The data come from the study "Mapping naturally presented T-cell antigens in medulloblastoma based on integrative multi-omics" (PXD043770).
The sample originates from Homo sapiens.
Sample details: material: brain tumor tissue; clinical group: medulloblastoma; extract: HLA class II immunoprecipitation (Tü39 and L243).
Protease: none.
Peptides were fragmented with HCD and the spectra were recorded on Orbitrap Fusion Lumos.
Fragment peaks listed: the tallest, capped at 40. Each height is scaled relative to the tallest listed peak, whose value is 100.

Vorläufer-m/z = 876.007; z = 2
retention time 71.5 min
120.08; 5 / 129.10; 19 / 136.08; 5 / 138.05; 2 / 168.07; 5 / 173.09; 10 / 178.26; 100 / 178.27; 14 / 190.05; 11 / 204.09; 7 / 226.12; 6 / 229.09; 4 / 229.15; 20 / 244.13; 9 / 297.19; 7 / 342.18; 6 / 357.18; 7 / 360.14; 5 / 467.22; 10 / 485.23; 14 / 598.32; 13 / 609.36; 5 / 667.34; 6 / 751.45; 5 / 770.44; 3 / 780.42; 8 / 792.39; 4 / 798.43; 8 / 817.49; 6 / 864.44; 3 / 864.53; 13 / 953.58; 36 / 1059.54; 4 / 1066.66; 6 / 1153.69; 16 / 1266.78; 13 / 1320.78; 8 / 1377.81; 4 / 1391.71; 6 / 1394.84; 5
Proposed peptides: {"[+42.0106]-ADKQISLPAKLINGGIA": 0.90}
Formula: C78H135N21O24
Intensity explained: 40%
Bond coverage: 6 of 16
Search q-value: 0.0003
Source protein: Mitochondrial glutamate carrier 1 (SLC25A22, Q9H936)
Peak labels:
* 953.58 = y10
* 1153.69 = y12
* 485.23 = b4
* 598.32 = b5
* 1266.78 = y13
* 467.22 = b4-H2O
* 1320.78 = b12
* 780.42 = b7-H2O
* 798.43 = b7
* 297.19 = internal PAK
* 357.18 = b3
* 1066.66 = y11
* 667.34 = b6-H2O
* 342.18 = internal INGG
* 1394.84 = y14
* 229.09 = internal NGG
* 1377.81 = y14-NH3
* 770.44 = a7